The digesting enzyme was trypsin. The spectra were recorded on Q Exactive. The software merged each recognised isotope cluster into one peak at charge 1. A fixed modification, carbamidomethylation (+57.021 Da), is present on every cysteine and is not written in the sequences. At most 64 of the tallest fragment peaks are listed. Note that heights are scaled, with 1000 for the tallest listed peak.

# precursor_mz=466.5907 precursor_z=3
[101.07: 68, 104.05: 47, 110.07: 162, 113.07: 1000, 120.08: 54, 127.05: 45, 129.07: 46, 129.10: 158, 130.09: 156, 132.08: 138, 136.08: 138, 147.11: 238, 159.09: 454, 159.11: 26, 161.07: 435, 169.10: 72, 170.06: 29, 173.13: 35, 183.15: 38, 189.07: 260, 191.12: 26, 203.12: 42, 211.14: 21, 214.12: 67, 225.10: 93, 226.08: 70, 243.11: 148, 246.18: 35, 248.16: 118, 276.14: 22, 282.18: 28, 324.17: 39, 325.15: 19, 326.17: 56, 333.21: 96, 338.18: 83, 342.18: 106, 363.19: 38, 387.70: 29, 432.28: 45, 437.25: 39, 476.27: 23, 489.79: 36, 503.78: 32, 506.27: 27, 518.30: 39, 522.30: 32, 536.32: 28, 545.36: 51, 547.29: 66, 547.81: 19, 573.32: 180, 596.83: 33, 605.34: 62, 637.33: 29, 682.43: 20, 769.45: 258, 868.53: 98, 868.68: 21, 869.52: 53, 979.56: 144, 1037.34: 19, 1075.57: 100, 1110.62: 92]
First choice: GMVNQVSHLVSVK
Confidence in the match: 0.99
Lower-ranked matches: none
Elemental formula: C60H104N18O18S
Error: +0.4 ppm
Intensity explained: 45%
Cleavages seen: 10 of 12
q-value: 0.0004
Stretches of unproven order: G1-M2, N4-Q5
Matched peaks: Q immonium (101.07), M immonium (104.05), H immonium (110.07), y1-H2O (129.10), y1-NH3 (130.09), y1 (147.11), a2 (161.07), b2 (189.07), y2 (246.18), int VSH (324.17), y3 (333.21), int SHL (338.18), int VNQ (342.18), y4 (432.28), int VSHL (437.25), y9-H2O++ (489.79), y5 (545.36), y10-NH3++ (547.29), y11-NH3++ (596.83), y11++ (605.34), y6 (682.43), y7 (769.45), y8 (868.53), y9-NH3 (979.56), y10 (1110.62)